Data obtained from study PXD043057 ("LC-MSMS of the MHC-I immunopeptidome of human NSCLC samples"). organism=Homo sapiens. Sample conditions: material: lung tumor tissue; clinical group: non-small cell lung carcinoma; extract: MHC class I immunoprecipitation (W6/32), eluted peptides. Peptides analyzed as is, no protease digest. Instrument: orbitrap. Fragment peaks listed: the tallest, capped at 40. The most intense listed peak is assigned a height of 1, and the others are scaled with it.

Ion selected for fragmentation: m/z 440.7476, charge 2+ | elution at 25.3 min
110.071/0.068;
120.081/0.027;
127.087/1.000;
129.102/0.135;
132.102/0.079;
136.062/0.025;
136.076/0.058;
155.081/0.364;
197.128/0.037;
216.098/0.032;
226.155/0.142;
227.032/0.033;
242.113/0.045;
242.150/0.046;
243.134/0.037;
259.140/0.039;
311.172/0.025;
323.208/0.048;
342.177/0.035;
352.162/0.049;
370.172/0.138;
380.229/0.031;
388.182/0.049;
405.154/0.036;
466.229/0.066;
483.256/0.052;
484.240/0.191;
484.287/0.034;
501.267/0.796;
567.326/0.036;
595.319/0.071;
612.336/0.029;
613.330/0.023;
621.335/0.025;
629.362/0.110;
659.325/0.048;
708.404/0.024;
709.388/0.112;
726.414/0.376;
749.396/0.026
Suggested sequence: GPPKPGSQL (99%)
Modified residues: none
Molecular formula: C39H65N11O12
Error: -0.9 ppm
Explained intensity: 83%
Bond coverage: 5 of 8
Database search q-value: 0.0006
Species: Homo sapiens
Order taken from the database: G1-P2, P5-S7
Annotated peaks:
110.071/0.068 (?);
120.081/0.027 (?);
127.087/1.000 (a2);
129.102/0.135 (?);
132.102/0.079 (y1);
136.062/0.025 (?);
136.076/0.058 (?);
155.081/0.364 (b2);
197.128/0.037 (?);
216.098/0.032 (SQ internal);
226.155/0.142 (PK internal);
227.032/0.033 (?);
242.113/0.045 (PGS internal);
242.150/0.046 (y2-H2O);
243.134/0.037 (y2-NH3);
259.140/0.039 (b6-NH3²⁺);
311.172/0.025 (b7²⁺);
323.208/0.048 (PPK internal);
342.177/0.035 (?);
352.162/0.049 (?);
370.172/0.138 (PGSQ internal);
380.229/0.031 (b4);
388.182/0.049 (?);
405.154/0.036 (?);
466.229/0.066 (?);
483.256/0.052 (y5-H2O);
484.240/0.191 (y5-NH3);
484.287/0.034 (?);
501.267/0.796 (y5);
567.326/0.036 (?);
595.319/0.071 (PKPGSQ internal);
612.336/0.029 (y6-NH3);
613.330/0.023 (?);
621.335/0.025 (b7);
629.362/0.110 (y6);
659.325/0.048 (?);
708.404/0.024 (y7-H2O);
709.388/0.112 (y7-NH3);
726.414/0.376 (y7);
749.396/0.026 (b8)